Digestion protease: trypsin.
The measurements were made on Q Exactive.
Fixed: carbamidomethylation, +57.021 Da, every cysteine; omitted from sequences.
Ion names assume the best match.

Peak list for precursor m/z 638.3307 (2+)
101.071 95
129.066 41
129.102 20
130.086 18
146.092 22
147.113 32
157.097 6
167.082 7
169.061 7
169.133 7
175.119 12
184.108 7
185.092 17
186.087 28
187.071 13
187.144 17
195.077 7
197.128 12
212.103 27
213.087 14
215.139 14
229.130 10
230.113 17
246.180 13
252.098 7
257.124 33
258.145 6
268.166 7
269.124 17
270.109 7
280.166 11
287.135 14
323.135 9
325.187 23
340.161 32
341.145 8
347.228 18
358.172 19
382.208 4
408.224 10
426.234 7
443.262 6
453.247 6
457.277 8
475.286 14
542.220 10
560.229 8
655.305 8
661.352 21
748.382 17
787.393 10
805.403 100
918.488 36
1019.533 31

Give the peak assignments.
147.113 y1+; 246.180 y2+; 347.228 y3+; 475.286 y4+; 661.352 y6+; 748.382 y7+; 805.403 y8+; 918.488 y9+; 1019.533 y10+; 129.066 b2+; 257.124 b3+; 358.172 b4+; 129.102 y1-H2O+; 130.086 y1-NH3+; 457.277 y4-H2O+; 787.393 y8-H2O+; 340.161 b4-H2O+; 341.145 b4-NH3+; 453.247 b5-H2O+; 655.305 b8-NH3+; 101.071 a2+; 229.130 a3+; 169.061 GE-H2O internal; 186.087 GQ internal; 187.071 GE internal; 187.144 TL-CO internal; 197.128 TL-H2O internal; 212.103 QT-H2O internal; 215.139 TL internal; 230.113 QT internal; 258.145 LGS internal; 269.124 GQT-H2O internal; 287.135 GQT internal

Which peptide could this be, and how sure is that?
1. AGQTLGSGEQTVK (firm)

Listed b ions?
b2, b3 and b4.

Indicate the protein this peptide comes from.
Zinc metalloprotease (Synpcc7942_0448, Q31R39), residues 156 to 168 (other genes whose proteins hold it: 1).

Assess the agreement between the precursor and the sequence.
The m/z calculates to 638.3306, so the error is +0.2 ppm.